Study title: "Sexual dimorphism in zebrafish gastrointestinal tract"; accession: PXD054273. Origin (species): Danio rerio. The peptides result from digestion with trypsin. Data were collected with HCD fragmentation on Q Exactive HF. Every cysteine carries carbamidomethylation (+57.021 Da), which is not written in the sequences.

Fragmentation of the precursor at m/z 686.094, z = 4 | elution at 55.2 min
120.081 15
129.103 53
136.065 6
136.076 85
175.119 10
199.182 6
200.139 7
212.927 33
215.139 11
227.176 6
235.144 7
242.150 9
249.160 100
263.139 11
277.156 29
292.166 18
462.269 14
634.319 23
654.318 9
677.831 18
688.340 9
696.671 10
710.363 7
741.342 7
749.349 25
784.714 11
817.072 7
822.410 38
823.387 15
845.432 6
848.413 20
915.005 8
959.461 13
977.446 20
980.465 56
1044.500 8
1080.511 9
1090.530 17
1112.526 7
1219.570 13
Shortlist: {"YIITYKPEEGEAKELEVDGDVTSR": "99%"}
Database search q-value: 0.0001
Organism: Danio rerio
Residues whose order the peaks leave open: Y1-I2, T4-Y5, P7-K13, G19-D20, V21-S23
Fragment matches:
ion	m/z
y1	175.119
y4	462.269
y6	634.319
y7	749.349
y8	848.413
y9	977.446
y10	1090.530
y11	1219.570
y18²⁺	980.465
y19²⁺	1044.500
y19³⁺	696.671
y21³⁺	784.714
y22³⁺	822.410
b2	277.156
y9-H2O	959.461
a2	249.160
int. II-CO	199.182
int. AK	200.139
int. IT	215.139
int. II	227.176
int. YK	292.166
imm. Y	136.076